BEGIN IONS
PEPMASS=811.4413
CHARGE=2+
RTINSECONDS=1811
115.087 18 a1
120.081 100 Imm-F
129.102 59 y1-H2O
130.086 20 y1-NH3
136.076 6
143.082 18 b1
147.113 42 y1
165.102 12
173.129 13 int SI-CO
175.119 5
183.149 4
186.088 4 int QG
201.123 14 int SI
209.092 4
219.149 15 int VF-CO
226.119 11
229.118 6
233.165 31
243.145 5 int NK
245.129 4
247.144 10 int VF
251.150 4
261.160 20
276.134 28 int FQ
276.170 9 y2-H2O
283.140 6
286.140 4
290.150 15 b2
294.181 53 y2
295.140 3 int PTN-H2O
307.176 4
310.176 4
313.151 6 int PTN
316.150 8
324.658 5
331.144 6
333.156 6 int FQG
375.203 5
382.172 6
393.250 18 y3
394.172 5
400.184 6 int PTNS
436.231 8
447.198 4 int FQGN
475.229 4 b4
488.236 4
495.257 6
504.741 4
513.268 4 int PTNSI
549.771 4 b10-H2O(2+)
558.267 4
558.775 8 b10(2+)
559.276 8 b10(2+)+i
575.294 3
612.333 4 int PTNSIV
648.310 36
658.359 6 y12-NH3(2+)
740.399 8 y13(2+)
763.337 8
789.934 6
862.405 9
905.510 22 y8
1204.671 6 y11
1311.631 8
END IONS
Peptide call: (carb)-VFQGNKPTNSIVFK (high, 90%)
Mods: carbamylation on the N-terminus | Stretches of unproven order: N5-K6, P7-S10

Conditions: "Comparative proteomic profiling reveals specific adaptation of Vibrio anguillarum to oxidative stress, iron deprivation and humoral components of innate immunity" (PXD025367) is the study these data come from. The study examines how the fish pathogen Vibrio anguillarum adapts its proteome to conditions mimicking vibriosis: growth phase, oxidative stress, iron limitation and exposure to salmon serum (complement). Cell pellets and secretomes were profiled by label-free proteomics. The sample: organism: Vibrio anguillarum. Digested with trypsin. The instrument was Q Exactive, and the fragmentation method was HCD.